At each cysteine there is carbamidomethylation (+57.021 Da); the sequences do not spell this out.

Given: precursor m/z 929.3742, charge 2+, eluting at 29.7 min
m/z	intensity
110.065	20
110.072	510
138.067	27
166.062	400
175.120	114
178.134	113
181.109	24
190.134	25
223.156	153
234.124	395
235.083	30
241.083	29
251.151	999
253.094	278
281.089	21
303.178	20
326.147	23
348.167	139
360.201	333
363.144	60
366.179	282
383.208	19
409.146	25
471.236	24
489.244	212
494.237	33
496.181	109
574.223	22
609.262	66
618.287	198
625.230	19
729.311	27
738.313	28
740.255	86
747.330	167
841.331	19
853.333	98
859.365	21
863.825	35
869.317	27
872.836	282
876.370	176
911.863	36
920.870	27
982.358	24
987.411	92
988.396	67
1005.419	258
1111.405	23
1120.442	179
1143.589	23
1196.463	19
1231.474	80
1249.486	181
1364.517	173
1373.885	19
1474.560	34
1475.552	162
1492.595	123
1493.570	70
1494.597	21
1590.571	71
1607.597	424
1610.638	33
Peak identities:
  175.120 y1 +R
  303.178 y2 +Q
  360.201 y3 +G
  489.244 y4 +E
  618.287 y5 +E
  747.330 y6 +E
  876.370 y7 +E
  1005.419 y8 +E
  1120.442 y9 +D
  1249.486 y10 +E
  1364.517 y11 +D
  1607.597 y13 +DQ
  872.836 y14(2+) +H
  251.151 b2 +IH
  366.179 b3 +D
  494.237 b4 +Q
  609.262 b5 +D
  738.313 b6 +E
  853.333 b7 +D
  1111.405 b9 +EE
  471.236 y4-H2O
  729.311 y6-H2O
  987.411 y8-H2O
  988.396 y8-NH3
  1231.474 y10-H2O
  1474.560 y12-H2O
  1475.552 y12-NH3
  1590.571 y13-NH3
  863.825 y14-H2O(2+)
  348.167 b3-H2O
  223.156 a2
  920.870 p-NH3(2+)
  253.094 internal HD
  496.181 internal HDQD
  110.072 imm(H)
Top candidate: IHDQDEDEEEEEGQR, 0.99
PTMs: none
Theoretical neutral mass: 1856.7297 Da
Precursor mass error: +2.3 ppm
Explained intensity: 77%
Precursor neutral mass: 1856.734 Da

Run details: The sample was sourced from Homo sapiens. Method used for fragmentation: HCD.